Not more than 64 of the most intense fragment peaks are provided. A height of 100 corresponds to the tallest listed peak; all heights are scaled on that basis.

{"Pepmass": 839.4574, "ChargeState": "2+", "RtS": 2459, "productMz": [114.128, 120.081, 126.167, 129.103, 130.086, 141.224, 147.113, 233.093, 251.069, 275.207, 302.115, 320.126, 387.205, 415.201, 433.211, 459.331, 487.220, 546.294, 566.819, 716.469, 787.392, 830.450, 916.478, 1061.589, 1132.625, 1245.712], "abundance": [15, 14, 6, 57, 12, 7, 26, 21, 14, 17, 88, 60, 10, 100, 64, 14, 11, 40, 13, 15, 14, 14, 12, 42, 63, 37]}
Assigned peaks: 147.11 is y1 +K, 275.21 is y2 +K, 459.33 is y4 +AL, 716.47 is y6 +KE, 1061.59 is y9 +TED, 1132.63 is y10 +A, 566.82 is y10²⁺, 1245.71 is y11 +L, 233.09 is b2 +(+27.99)-GF, 320.13 is b3 +S, 433.21 is b4 +L, 546.29 is b5 +L, 129.10 is y1-H2O, 130.09 is y1-NH3, 302.12 is b3-H2O, 415.20 is b4-H2O, 830.45 is precursor-H2O²⁺, 120.08 is F immonium
Candidates, best first:
1. (+27.99)-GFSLLATEDKEALKK, 90%
Molecular formula: C75H124N18O25; Backbone bonds with an ion: 9 of 14; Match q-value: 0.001

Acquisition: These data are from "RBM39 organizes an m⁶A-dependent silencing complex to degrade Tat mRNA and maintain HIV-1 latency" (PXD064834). This one is from Homo sapiens. The study looks for host proteins that bind HIV-1 Tat RNA and help maintain latency. In latently infected J-Lat 10.6 cells, a biotinylated Tat-specific RNA probe was used for pull-down and compared with a control RNA probe. Bound proteins were identified by LC-MS/MS. The sample: strain: J-Lat 10.6 (latently HIV-1-infected Jurkat); material: cell lysate; extract: RNA pull-down eluate. Protein digestion was performed with trypsin. These are HCD spectra acquired on Orbitrap Fusion Lumos.